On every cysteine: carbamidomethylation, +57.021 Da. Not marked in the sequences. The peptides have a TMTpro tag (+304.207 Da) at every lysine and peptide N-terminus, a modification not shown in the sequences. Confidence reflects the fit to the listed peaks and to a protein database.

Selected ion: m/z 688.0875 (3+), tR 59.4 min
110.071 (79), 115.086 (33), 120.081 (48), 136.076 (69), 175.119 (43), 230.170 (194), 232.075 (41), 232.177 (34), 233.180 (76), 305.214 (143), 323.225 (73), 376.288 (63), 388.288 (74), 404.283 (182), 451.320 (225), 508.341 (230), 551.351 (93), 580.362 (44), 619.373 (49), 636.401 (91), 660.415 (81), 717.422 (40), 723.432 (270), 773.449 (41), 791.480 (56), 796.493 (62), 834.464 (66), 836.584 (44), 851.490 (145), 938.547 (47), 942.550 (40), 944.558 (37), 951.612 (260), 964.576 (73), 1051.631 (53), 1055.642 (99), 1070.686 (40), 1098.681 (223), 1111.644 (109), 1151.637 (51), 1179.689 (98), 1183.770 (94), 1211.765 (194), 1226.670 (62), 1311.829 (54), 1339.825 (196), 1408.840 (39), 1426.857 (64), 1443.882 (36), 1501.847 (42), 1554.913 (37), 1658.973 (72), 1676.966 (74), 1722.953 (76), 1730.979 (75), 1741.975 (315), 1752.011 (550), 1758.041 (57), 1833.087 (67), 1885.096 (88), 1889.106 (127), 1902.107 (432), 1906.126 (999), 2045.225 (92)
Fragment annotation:
451.320  y1
508.341  y2
636.401  y3
723.432  y4
851.490  y5
964.576  y6
1111.644  y7
1226.670  y8
1658.973  y9
404.283  b1
836.584  b2
951.612  b3
1098.681  b4
1211.765  b5
1339.825  b6
1426.857  b7
1554.913  b8
619.373  y3-NH3
834.464  y5-NH3
1408.840  b7-H2O
376.288  a1
1070.686  a4
1183.770  a5
1311.829  a6
120.081  immonium F
305.214  intact tag
Possible sequences:
1) VKDFLQSQGK (confidence 0.99)
Modifications: only the fixed ones; Formula: C75[13C]21H159N17[15N]6O25; Backbone bonds with an ion: 9 of 9; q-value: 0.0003; Precursor neutral mass: 2061.241 Da; Order taken from the database: none

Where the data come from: Sample from Rattus norvegicus. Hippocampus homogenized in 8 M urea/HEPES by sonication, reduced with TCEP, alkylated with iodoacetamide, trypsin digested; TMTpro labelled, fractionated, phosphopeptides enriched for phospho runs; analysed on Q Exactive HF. The protease used was trypsin. The instrument was Q Exactive HF.